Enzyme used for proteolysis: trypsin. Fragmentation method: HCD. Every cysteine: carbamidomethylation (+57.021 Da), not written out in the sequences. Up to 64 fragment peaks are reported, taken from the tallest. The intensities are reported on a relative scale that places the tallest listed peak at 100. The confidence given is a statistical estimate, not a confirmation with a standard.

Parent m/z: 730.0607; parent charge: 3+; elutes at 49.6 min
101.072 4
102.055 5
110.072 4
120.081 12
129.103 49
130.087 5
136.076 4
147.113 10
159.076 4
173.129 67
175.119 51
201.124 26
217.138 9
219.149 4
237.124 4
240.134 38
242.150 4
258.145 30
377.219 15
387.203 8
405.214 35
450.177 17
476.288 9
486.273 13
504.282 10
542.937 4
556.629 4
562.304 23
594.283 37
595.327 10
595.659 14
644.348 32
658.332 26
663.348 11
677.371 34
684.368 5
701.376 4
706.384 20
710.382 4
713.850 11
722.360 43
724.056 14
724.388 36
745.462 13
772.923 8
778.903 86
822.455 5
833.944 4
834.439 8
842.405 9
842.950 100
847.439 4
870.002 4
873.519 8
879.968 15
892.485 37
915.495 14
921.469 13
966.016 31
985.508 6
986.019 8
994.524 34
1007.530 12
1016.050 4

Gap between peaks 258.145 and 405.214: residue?
Peak-to-peak difference 147.069; matches phenylalanine (F), residue mass 147.068.

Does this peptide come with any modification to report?
No.

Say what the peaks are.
{"101.07": "imm(Q)", "120.08": "imm(F)", "159.08": "b2", "175.12": "y1", "240.13": "b3-H2O", "242.15": "internal-LQ", "258.15": "b3", "377.22": "a4", "387.20": "b4-H2O", "405.21": "b4", "450.18": "y3", "476.29": "a5", "486.27": "b5-H2O", "504.28": "b5", "594.28": "y10^2", "644.35": "y16^3", "658.33": "y11^2", "677.37": "y17^3", "706.38": "y18^3", "713.85": "y12-NH3^2", "722.36": "y12^2", "724.06": "p-H2O^3", "724.39": "p-NH3^3", "745.46": "b7", "778.90": "y13^2", "833.94": "y14-H2O^2", "834.44": "y14-NH3^2", "842.95": "y14^2", "870.00": "b16^2", "873.52": "b8", "892.49": "y15^2", "966.02": "y16^2", "1007.53": "b18^2"}

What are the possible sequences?
ASVFVKLQKPNAAIRDCDR [0.99]